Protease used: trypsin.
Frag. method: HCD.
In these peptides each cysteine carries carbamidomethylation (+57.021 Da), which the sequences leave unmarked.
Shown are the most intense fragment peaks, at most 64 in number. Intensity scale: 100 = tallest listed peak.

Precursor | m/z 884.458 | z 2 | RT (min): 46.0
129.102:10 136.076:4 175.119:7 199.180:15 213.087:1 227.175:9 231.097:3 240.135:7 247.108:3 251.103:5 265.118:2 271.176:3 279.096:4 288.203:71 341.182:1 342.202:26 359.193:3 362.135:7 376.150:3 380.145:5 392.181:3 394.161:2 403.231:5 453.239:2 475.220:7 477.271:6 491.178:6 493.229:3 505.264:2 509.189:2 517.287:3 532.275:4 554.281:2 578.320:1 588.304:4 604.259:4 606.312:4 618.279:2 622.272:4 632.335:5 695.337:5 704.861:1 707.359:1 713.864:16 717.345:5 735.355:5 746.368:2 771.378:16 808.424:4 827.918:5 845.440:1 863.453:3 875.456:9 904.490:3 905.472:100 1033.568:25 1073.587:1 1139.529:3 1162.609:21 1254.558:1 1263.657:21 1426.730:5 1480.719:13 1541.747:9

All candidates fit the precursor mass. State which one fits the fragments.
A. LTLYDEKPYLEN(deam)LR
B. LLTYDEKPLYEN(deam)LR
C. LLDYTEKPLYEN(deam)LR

C; LLDYTEKPLYEN(deam)LR. Matched ions (b and y): 15 for A, 20 for B and 26 for C.

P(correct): 99%
Fragment matches: y7 (905.472) | y2 (288.203) | b3 (342.202) | y8 (1033.568) | y9 (1162.609) | y10 (1263.657) | y11++ (713.864) | y12++ (771.378) | a2 (199.180) | b12 (1480.719) | prec-H2O++ (875.456) | b2 (227.175) | y12 (1541.747) | y1 (175.119) | internal DYT-H2O (362.135) | a4 (477.271) | y13++ (827.918) | y10++ (632.335) | y5 (695.337) | b6 (735.355) | y11 (1426.730) | internal DY-CO (251.103) | internal DYT (380.145) | b6-H2O (717.345) | y3 (403.231) | y4 (532.275) | b5-H2O (588.304) | b5 (606.312) | Y immonium (136.076) | y6 (808.424) | internal DY (279.096) | b7 (863.453) | internal TE (231.097) | internal YT-H2O (247.108) | internal YTE-H2O (376.150) | internal TEK (359.193) | internal LDYT (493.229) | y2-NH3 (271.176) | internal LDY (392.181) | y8++ (517.287) | internal DYTE (509.189) | b4 (505.264) | internal PLYEN(deam) (618.279) | y7++ (453.239) | internal YT (265.118) | internal YTE (394.161) | b7-H2O (845.440) | b9 (1073.587) | y11-H2O++ (704.861) | a6 (707.359) | internal TEK-H2O (341.182) | a5 (578.320) | internal TE-H2O (213.087)